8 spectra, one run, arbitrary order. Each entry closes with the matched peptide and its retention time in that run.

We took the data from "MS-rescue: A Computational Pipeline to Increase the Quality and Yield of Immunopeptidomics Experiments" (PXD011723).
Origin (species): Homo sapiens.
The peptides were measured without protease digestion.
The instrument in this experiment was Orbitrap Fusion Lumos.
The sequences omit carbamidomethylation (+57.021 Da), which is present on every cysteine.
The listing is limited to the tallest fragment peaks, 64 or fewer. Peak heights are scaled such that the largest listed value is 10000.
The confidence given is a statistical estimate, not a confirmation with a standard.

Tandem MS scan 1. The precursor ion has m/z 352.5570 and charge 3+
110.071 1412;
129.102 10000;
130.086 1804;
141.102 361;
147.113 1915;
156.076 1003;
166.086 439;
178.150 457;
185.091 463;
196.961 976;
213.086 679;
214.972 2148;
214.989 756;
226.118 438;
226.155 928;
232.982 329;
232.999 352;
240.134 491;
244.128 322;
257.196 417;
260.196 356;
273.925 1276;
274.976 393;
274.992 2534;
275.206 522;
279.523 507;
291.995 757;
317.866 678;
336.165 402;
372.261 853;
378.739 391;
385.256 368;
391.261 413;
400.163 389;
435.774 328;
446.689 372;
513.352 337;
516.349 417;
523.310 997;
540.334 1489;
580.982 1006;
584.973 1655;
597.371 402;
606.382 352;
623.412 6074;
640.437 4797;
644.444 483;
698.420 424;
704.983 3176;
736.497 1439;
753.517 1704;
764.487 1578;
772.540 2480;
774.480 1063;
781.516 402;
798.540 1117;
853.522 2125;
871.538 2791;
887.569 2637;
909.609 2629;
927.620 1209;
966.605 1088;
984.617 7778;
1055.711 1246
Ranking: {"APDKKKQKL": "90%", "ALQKVQQLK": "10%"}
Peak labels for the first candidate: y_8 = 984.617 | y_7 = 887.569 | y_6 = 772.540 | y_8-H2O = 966.605 | y_5 = 644.444 | y_4 = 516.349 | a_2 = 141.102 | y_2 = 260.196 | y_7-NH3^2 = 435.774
Recorded at 20.5 min

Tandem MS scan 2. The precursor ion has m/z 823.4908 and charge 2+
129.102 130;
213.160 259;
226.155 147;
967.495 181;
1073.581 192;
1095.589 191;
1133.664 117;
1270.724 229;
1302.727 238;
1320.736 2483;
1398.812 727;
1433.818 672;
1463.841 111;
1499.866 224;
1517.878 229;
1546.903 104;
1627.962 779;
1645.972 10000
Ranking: {"VLLPKKTESHHKTK": "99%"}
Peak labels: p = 1645.972 | y_11 = 1320.736 | b_12 = 1398.812 | y_12 = 1433.818 | b_2 = 213.160 | y_11-H2O = 1302.727 | b_11 = 1270.724 | b_13 = 1499.866 | y_9 = 1095.589 | y_8 = 967.495 | y_1-H2O = 129.102 | b_10 = 1133.664 | y_13 = 1546.903
Recorded at 22.1 min

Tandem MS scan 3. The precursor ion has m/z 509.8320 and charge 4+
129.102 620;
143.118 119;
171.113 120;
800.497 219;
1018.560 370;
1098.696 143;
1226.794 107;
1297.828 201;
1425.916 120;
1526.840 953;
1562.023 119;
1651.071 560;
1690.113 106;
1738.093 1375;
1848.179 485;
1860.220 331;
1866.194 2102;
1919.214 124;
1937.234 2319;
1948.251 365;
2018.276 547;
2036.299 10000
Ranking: {"VAKSPKKAKVAKPKKAAKSA": "99%"}
Peak labels: p = 2036.299 | y_19 = 1937.234 | y_18 = 1866.194 | y_17 = 1738.093 | y_16 = 1651.071 | y_18-H2O = 1848.179 | b_18 = 1860.220 | y_8 = 800.497 | y_13 = 1297.828 | y_11 = 1098.696 | y_19-H2O = 1919.214 | y_14 = 1425.916 | b_2 = 171.113 | a_2 = 143.118 | y_12 = 1226.794
Recorded at 20.5 min

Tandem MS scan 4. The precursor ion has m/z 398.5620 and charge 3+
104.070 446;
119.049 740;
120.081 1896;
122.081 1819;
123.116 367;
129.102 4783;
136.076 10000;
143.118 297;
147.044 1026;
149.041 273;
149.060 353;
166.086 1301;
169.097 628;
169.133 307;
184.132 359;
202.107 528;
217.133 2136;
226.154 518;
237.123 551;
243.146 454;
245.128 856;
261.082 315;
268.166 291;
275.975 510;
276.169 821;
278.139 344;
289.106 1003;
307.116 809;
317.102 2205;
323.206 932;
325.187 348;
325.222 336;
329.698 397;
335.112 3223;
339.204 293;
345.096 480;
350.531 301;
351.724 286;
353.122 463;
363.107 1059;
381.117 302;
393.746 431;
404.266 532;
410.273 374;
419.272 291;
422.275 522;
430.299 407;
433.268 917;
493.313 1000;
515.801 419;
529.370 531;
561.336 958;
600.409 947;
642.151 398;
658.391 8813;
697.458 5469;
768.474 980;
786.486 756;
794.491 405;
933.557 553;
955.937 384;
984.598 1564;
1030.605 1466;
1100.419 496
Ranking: {"YPFKPPKVAF": "99%"}
Peak labels: immonium Y = 136.076 | y_6 = 658.391 | immonium F = 120.081 | y_9 = 1030.605 | y_1 = 166.086 | int PPKVA = 493.313 | y_5 = 561.336 | int KPP = 323.206 | y_7 = 786.486 | y_8 = 933.557 | y_2 = 237.123 | int PPKV = 422.275 | y_7^2 = 393.746 | y_6^2 = 329.698 | int PKV = 325.222
Recorded at 61.4 min

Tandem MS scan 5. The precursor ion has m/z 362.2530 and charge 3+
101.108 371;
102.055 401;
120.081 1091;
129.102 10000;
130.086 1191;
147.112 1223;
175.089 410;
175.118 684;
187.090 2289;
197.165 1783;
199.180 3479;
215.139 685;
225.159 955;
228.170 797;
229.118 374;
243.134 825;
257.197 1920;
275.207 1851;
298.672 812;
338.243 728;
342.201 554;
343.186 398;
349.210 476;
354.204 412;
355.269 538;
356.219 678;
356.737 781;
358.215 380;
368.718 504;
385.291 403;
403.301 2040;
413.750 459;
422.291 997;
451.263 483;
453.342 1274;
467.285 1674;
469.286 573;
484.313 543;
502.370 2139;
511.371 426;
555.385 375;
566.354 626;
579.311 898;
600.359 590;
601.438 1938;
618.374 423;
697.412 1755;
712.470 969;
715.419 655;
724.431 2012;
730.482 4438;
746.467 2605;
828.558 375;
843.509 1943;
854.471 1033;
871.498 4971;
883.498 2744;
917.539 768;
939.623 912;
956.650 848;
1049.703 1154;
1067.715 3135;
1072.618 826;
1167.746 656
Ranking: {"KLIEVVKKK": "99%"}
Peak labels: y_1-H2O = 129.102 | y_6 = 730.482 | y_4 = 502.370 | y_3 = 403.301 | y_5 = 601.438 | y_2-H2O = 257.197 | y_2 = 275.207 | b_4-NH3 = 467.285 | y_1 = 147.112 | y_1-NH3 = 130.086 | y_6-H2O = 712.470 | b_2-NH3 = 225.159 | y_8-NH3 = 939.623 | y_8 = 956.650 | y_6-H2O^2 = 356.737 | b_3-NH3 = 338.243 | int LIE = 356.219 | b_5-NH3 = 566.354 | int IEV = 342.201 | b_4 = 484.313 | b_3 = 355.269 | y_3-H2O = 385.291 | immonium E = 102.055 | a_1 = 101.108
Recorded at 25.9 min

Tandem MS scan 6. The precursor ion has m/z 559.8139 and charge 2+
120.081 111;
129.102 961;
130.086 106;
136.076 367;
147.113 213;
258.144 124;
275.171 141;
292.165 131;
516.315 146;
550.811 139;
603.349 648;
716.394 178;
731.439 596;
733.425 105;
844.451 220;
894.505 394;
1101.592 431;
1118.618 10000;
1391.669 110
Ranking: {"[Gln->pyro-Glu]-QLYKSLQQK": "99%"}
Peak labels: p = 1118.618 | y_1-H2O = 129.102 | y_5 = 603.349 | y_6 = 731.439 | y_7 = 894.505 | immonium Y = 136.076 | b_7 = 844.451 | y_1 = 147.113 | b_6 = 716.394 | y_4 = 516.315 | y_2 = 275.171 | p-H2O^2 = 550.811 | y_2-NH3 = 258.144 | y_1-NH3 = 130.086
Recorded at 50.1 min

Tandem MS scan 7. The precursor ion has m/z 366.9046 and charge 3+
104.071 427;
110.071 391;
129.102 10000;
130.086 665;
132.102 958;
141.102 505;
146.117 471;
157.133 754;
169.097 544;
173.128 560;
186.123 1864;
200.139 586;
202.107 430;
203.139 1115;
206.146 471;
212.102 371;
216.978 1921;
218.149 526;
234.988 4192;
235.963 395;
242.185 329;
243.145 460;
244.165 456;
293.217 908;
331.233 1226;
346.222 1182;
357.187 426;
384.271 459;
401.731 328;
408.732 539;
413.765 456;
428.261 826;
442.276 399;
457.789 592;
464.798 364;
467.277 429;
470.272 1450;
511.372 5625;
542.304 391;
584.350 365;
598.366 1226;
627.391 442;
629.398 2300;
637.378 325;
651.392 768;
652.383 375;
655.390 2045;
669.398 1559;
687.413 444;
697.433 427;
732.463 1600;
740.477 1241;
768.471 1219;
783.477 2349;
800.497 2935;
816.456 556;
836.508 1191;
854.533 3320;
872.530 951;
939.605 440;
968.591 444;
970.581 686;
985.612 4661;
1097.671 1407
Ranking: {"IGKGGKNIKAL": "99%"}
Peak labels: y_10 = 985.612 | y_8 = 800.497 | y_8-NH3 = 783.477 | b_7 = 655.390 | a_8 = 740.477 | y_3 = 331.233 | b_8 = 768.471 | y_2 = 203.139 | y_1 = 132.102 | b_3-H2O^2 = 141.102 | int GKG = 243.145 | y_10-NH3 = 968.591 | a_7 = 627.391 | int GGKN = 357.187 | y_9^2 = 464.798 | b_7-H2O = 637.378
Recorded at 27.3 min

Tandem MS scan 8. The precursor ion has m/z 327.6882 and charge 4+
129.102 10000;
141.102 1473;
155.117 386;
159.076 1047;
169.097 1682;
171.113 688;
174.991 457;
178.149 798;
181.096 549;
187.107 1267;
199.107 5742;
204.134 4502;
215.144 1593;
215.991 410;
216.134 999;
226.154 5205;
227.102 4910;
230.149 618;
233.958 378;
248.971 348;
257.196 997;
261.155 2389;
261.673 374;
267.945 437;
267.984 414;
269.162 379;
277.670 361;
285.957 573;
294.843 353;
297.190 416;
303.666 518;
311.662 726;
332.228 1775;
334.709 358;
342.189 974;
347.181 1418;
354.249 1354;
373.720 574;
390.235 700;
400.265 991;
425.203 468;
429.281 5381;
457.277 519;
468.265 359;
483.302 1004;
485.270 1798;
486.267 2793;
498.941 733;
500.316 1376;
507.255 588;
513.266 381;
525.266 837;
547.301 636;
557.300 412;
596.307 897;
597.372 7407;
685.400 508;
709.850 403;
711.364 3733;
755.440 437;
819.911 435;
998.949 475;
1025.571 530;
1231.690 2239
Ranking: {"PEPTKSAPAPKKG": "99%"}
Peak labels: y_6 = 597.372 | a_2 = 199.107 | y_4 = 429.281 | int PK = 226.154 | b_2 = 227.102 | y_2 = 204.134 | b_7 = 711.364 | int PTKSA = 485.270 | y_3 = 332.228 | int AP = 169.097 | y_4^2 = 215.144 | int AP-CO = 141.102 | b_7-H2O^2 = 347.181 | y_5 = 500.316 | int PKK = 354.249 | y_2-NH3 = 187.107 | int SA = 159.076 | int KS = 216.134 | int KK = 257.196 | b_6-H2O^2 = 311.662 | int TK = 230.149 | b_4 = 425.203 | y_8 = 755.440 | int APK = 297.190 | y_7^2 = 334.709
Recorded at 21.6 min